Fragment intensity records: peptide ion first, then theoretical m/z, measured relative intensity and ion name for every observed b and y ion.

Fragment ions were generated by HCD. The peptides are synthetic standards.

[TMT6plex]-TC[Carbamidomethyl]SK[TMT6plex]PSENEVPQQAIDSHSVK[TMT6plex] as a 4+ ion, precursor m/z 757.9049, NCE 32
350.2212	7	y4^2+
376.2757	21	y1
393.7372	21	y5^2+
451.2507	7	y6^2+
468.2729	14	b4^2+
475.3441	14	y2
562.3762	43	y3
624.8365	7	b7^2+
699.4351	14	y4
719.8962	21	y11^2+
746.3793	50	b9^2+
786.4671	14	y5
795.9135	100	b10^2+
852.0918	7	b19^3+
901.4941	14	y6
908.4692	14	b12^2+
972.4985	7	b13^2+
1008.0170	14	b14^2+
1122.0725	14	b16^2+
1590.8198	7	b10

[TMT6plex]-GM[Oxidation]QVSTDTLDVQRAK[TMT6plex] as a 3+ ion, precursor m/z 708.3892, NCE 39
287.1917	11	b1
302.2106	3	y3^2+
366.2399	5	y4^2+
376.2757	18	y1
415.7741	100	y5^2+
447.3128	24	y2
473.2876	5	y6^2+
529.8296	3	y7^2+
562.2856	5	b3
580.3535	50	y8^2+
637.8669	5	y9^2+
661.3541	5	b4
688.3907	5	y10^2+
731.9068	8	y11^2+
781.4410	5	y12^2+
830.5410	5	y5
845.4703	3	y13^2+
945.5679	3	y6
964.4607	3	b7

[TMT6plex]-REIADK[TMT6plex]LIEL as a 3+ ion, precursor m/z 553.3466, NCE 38
132.1019	17	y1
193.6393	7	b1^2+
258.1606	14	b2^2+
261.1445	6	y2
314.7026	6	b3^2+
350.2212	6	b4^2+
374.2286	3	y3
386.2713	4	b1
407.7346	100	b5^2+
515.3139	14	b2
572.3630	3	y8^2+
586.3636	42	b6^2+
628.3979	4	b3
642.9056	71	b7^2+
699.4351	33	b4
763.9689	22	b9^2+
814.4620	17	b5
844.5705	16	y5
959.5975	3	y6
1030.6345	3	y7
1143.7186	1	y8

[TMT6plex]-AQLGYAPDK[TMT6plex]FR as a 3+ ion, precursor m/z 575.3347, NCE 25
175.1190	15	y1
301.2073	8	b1
322.1874	3	y2
340.2263	100	y3^2+
397.7397	3	y4^2+
429.2659	9	b2
446.2661	16	y5^2+
481.7847	8	y6^2+
542.3500	7	b3
563.3163	3	y7^2+
591.8271	6	y8^2+
599.3714	25	b4
648.3691	8	y9^2+
701.9084	9	b9^2+
712.3984	16	y10^2+
762.4348	23	b5
775.4426	26	b10^2+
833.4719	19	b6
891.5250	11	y5
962.5621	4	y6
1045.5516	35	b8
1182.6469	2	y8

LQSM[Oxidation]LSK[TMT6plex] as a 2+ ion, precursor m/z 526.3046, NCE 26
242.1499	63	b2
329.1819	12	b3
362.2173	3	y4^2+
376.2757	35	y1
405.7333	37	y5^2+
463.3078	74	y2
469.7625	10	y6^2+
476.2173	6	b4
576.3918	41	y3
589.3014	8	b5
723.4272	12	y4
810.4592	100	y5

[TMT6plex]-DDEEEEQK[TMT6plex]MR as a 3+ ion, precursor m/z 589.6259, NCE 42
175.1190	100	y1
306.1594	12	y2
345.1971	33	b1
396.2416	24	y4^2+
460.2241	68	b2
460.7629	27	y5^2+
525.2842	26	y6^2+
589.2667	92	b3
654.3268	33	y8^2+
711.8403	30	y9^2+
718.3093	55	b4
731.3591	26	b8^2+
796.8793	31	b9^2+
847.3519	38	b5
976.3945	19	b6
1104.4530	12	b7

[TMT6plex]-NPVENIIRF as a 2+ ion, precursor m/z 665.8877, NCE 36
166.0863	2	y1
322.1874	6	y2
344.2131	80	b1
435.2714	4	y3
441.2659	4	b2
494.2847	2	y8^2+
540.3343	18	b3
548.3555	4	y4
583.3481	20	b8^2+
662.3984	29	y5
669.3769	37	b4
783.4199	69	b5
791.4410	10	y6
890.5094	6	y7
896.5039	37	b6
987.5622	100	y8
1009.5880	12	b7

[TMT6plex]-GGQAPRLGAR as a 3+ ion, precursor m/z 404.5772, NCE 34
175.1190	45	y1
246.1561	2	y2
287.1917	3	b1
303.1775	26	y3
335.2114	10	y6^2+
344.2131	21	b2
370.7299	5	y7^2+
398.7350	18	b6^2+
416.2616	48	y4
434.7592	3	y8^2+
463.2700	8	y9^2+
472.2717	100	b3
483.7878	23	b8^2+
519.3063	32	b9^2+
543.3088	47	b4
640.3616	2	b5

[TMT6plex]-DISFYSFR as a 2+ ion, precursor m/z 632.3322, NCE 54
175.1190	52	y1
322.1874	6	y2
345.1971	100	b1
409.2194	2	y3
458.2812	25	b2
545.3132	33	b3
572.2827	1	y4
692.3817	4	b4

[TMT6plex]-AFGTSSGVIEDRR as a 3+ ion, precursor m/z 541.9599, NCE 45
166.1137	71	y2^2+
175.1190	100	y1
223.6271	13	y3^2+
301.2073	49	b1
331.2201	22	y2
344.6905	5	y5^2+
394.2247	1	y6^2+
422.7354	4	y7^2+
446.2470	3	y3
448.2757	39	b2
466.2514	2	y8^2+
505.2972	56	b3
509.7674	2	y9^2+
560.2913	1	y10^2+
575.2896	3	y4
588.8020	2	y11^2+
606.3448	32	b4
662.3362	3	y12^2+
688.3737	7	y5
693.3769	18	b5
780.4089	17	b6
837.4304	32	b7
936.4988	6	b8
1018.5276	1	y9
1293.6525	2	b11

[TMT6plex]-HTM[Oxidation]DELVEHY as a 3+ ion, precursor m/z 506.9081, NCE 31
182.0812	10	y1
184.1182	7	b1^2+
234.6420	20	b2^2+
274.1292	2	y4^2+
308.1597	14	b3^2+
319.1401	64	y2
330.6712	3	y5^2+
365.6732	52	b4^2+
367.2291	50	b1
430.1945	100	b5^2+
448.1827	29	y3
468.2768	28	b2
486.7365	63	b6^2+
536.2708	12	b7^2+
547.2511	35	y4
600.7921	6	b8^2+
615.3122	6	b3
660.3351	38	y5
730.3391	10	b4
789.3777	13	y6
859.3817	30	b5
904.4047	28	y7
972.4658	23	b6
1071.5342	5	b7
1200.5768	6	b8

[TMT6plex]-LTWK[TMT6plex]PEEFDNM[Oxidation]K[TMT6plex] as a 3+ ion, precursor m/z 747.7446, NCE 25
343.2543	28	b1
376.2757	5	y1
444.3019	11	b2
450.2284	4	y5^2+
494.3232	78	b4^2+
607.3709	33	b6^2+
627.7973	6	y8^2+
630.3813	7	b3
637.3541	44	y3
671.8922	36	b7^2+
745.4264	12	b8^2+
752.3810	9	y4
802.9399	100	b9^2+
806.4263	15	y9^2+
859.9614	11	b10^2+
899.4659	21	y10^2+
949.9897	32	y11^2+
987.6392	10	b4
1028.4921	11	y6
1254.5874	28	y8

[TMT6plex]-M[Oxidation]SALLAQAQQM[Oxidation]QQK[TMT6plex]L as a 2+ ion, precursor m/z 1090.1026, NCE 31
377.2056	44	b1
464.2376	22	b2
489.3598	56	y2
535.2748	56	b3
617.4184	44	y3
648.3588	89	b4
745.4769	44	y4
761.4429	100	b5
832.4800	67	b6
892.5123	22	y5
960.5386	100	b7
1020.5709	33	y6
1024.5553	33	b14^2+
1031.5757	33	b8
1148.6295	33	y7
1159.6343	22	b9
1219.6666	56	y8
1287.6929	11	b10
1347.7252	44	y9
1418.7623	44	y10
1531.8464	22	y11

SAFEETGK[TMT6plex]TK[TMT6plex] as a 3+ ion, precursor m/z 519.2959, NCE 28
159.0764	9	b2
306.1448	13	b3
376.2757	7	y1
417.7943	6	y3^2+
435.1874	7	b4
446.3050	46	y4^2+
477.3234	17	y2
496.8289	79	y5^2+
540.2822	3	b8^2+
561.3502	100	y6^2+
564.2300	3	b5
590.8060	1	b9^2+
625.8715	83	y7^2+
699.4056	41	y8^2+